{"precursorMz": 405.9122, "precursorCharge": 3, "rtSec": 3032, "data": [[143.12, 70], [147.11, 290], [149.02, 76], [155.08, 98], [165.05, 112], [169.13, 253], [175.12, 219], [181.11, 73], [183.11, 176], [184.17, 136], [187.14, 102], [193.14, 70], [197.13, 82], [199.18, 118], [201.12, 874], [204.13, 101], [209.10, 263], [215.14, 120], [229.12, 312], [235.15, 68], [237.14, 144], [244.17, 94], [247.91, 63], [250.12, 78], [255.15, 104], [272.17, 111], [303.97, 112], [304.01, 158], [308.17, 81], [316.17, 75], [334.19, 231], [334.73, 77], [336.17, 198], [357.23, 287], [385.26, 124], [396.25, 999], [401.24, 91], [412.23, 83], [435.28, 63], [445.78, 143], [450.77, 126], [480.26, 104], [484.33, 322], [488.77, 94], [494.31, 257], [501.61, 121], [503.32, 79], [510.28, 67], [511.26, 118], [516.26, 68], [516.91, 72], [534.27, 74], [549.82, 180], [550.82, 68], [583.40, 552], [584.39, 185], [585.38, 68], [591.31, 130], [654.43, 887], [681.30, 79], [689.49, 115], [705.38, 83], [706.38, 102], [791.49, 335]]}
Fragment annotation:
| m/z | ion |
|---|---|
| 169.13 | int. PV-CO |
| 175.12 | y1 |
| 181.11 | int. HA-CO |
| 197.13 | int. PV |
| 201.12 | a2 |
| 209.10 | int. HA |
| 229.12 | b2 |
| 237.14 | int. VH |
| 255.15 | y2-NH3 |
| 272.17 | y2 |
| 308.17 | int. VHA |
| 334.19 | int. PVH |
| 385.26 | y3 |
| 396.25 | y7++ |
| 445.78 | y8++ |
| 484.33 | y4 |
| 494.31 | y9++ |
| 549.82 | y10-H2O++ |
| 583.40 | y5 |
| 654.43 | y6 |
| 791.49 | y7 |
Proposed peptides:
#1 VEPVHAVVLPR, high
Error: +1.0 ppm | Matched intensity: 58% | Bonds covered: 9 of 10 | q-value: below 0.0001 | Precursor neutral mass: 1214.715 Da | Stretches of unproven order: V1-E2

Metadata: Origin (species): Bos taurus. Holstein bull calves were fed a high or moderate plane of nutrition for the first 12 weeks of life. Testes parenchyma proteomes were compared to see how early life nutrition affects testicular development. The sample: material: testes parenchyma. Digestion protease: trypsin. Measured on Q Exactive (HCD).